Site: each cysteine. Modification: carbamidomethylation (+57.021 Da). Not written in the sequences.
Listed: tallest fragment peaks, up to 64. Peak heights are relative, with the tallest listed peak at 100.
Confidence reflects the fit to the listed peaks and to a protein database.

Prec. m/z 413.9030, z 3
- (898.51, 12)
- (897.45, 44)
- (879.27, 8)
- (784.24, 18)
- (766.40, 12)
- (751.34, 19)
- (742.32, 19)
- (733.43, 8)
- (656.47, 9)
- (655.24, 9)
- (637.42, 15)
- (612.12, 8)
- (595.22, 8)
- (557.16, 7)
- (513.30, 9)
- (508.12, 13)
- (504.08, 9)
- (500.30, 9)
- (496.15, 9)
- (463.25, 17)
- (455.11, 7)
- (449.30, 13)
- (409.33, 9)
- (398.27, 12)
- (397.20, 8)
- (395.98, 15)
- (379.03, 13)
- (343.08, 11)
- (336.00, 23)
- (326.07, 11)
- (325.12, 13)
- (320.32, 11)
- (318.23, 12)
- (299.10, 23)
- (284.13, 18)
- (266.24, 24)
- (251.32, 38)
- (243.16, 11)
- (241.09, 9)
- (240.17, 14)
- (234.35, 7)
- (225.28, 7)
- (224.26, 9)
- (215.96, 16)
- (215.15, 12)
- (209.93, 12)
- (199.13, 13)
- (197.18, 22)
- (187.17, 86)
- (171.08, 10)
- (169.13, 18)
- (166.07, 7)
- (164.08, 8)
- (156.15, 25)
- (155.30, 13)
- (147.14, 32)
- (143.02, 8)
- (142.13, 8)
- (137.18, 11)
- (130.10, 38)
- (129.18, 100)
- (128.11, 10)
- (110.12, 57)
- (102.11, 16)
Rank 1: TLKLEEELHK
Est. probability: 99%
Runners-up: none
Modified residues: none; Formula: C55H94N14O18; Calculated mass: 1238.6871 Da; Intensity explained: 42%; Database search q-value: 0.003; Order not fixed by the main ion series: T1-L2
Matched peaks:
147.14 → y1
284.13 → y2
199.13 → y3²⁺
655.24 → y5
784.24 → y6
897.45 → y7
449.30 → y7²⁺
513.30 → y8²⁺
215.15 → b2
343.08 → b3
129.18 → y1-H2O
197.18 → b2-H2O
325.12 → b3-H2O
187.17 → a2
110.12 → imm H
898.51 → y7 13C

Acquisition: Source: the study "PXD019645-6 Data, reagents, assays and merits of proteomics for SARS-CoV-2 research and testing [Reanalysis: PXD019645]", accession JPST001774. Protease for the digest: trypsin. MS used: Orbitrap Fusion Lumos. Fragments were measured at unit resolution, so match them within 0.5 m/z.